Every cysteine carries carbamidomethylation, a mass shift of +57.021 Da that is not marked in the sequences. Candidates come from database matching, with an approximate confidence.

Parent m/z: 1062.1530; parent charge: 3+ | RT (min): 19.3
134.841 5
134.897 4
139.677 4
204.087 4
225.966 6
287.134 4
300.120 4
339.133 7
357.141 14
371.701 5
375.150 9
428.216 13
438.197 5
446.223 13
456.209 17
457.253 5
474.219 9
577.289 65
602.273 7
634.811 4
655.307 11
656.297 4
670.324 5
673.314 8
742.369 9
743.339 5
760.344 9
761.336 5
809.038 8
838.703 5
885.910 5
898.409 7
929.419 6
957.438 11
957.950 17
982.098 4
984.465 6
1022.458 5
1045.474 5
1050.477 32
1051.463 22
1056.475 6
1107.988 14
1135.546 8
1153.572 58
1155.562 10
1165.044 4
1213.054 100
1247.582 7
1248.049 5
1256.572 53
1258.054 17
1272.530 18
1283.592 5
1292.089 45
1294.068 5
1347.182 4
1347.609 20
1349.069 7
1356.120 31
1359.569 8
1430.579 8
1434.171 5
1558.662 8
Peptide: ESTGVQASPLDGEGSGGSASAADPGAADREPGQR (0.90)
Modified residues: none; Elemental formula: C126H202N42O55; Monoisotopic mass: 3183.4301 Da; Precursor error: +2.2 ppm; From protein: glycogenin glucosyltransferase (GYG2, A0A8D3AAG3); Residues: 347-380
Matched peaks:
y26 2+ 1213.054
y11 2+ 577.289
y11 1153.572
y27 2+ 1256.572
y28 2+ 1292.089
y23 2+ 1050.477
y29 2+ 1356.120
y29-NH3 2+ 1347.609
b5-H2O 456.209
y24 2+ 1107.988
b4-H2O 357.141
a5 446.223
y21 2+ 957.438
b7-H2O 655.307
b4 375.150
b8 760.344
b5 474.219
b7 673.314
y11-H2O 1135.546
b6 602.273
y27-H2O 2+ 1247.582
precursor-NH3 3+ 1056.475
y27-NH3 2+ 1248.049
y28-NH3 2+ 1283.592
y6 2+ 371.701
y4 457.253
y31 2+ 1434.171
y13 2+ 670.324
y12 2+ 634.811
b3-H2O 300.120
int QAS 287.134
b7-NH3 656.297

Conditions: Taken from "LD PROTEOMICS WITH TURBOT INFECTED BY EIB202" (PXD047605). Source species: Scophthalmus maximus. The sample: material: liver lipid droplets; time: 48 hours post-injection; treatment: PBS injection (control). Digestion enzyme: trypsin. Tandem mass spectra were obtained on Q Exactive HF by means of HCD fragmentation.